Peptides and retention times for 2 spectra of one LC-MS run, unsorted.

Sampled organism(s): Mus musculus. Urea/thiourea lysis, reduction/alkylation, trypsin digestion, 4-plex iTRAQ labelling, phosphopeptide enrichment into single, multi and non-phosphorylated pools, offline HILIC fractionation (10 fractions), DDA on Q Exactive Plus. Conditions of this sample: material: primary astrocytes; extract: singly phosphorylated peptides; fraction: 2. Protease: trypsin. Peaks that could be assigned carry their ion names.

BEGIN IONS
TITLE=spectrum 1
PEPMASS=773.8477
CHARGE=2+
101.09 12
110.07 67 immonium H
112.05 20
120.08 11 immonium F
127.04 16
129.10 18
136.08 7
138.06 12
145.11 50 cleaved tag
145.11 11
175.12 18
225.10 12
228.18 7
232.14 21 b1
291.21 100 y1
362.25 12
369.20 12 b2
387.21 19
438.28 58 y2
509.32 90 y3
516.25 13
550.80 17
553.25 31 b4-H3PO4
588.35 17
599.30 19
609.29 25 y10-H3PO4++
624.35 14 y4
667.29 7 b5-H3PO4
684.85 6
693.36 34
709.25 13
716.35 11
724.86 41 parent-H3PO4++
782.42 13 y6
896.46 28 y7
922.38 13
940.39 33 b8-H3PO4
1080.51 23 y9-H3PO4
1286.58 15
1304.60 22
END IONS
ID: (+144.10)-SHS(+79.97)DNGTDAFK(+144.10)
Estimated confidence: 90%
Could also be: none
Recorded at 50.4 min

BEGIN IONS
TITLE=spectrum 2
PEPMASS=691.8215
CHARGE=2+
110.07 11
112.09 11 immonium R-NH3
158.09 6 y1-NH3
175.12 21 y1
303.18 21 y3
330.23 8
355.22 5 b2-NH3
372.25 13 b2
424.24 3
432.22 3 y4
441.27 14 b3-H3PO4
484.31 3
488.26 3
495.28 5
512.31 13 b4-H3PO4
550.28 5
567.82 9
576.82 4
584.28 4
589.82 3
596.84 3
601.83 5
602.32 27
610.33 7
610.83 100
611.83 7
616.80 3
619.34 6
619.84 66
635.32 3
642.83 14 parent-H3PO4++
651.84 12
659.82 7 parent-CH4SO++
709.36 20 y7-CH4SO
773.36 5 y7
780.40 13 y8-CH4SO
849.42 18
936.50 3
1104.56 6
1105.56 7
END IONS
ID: (+144.10)-ARS(+79.97)APPM(+15.99)EGAR
Estimated confidence: 99%
Could also be: none
Recorded at 42.3 min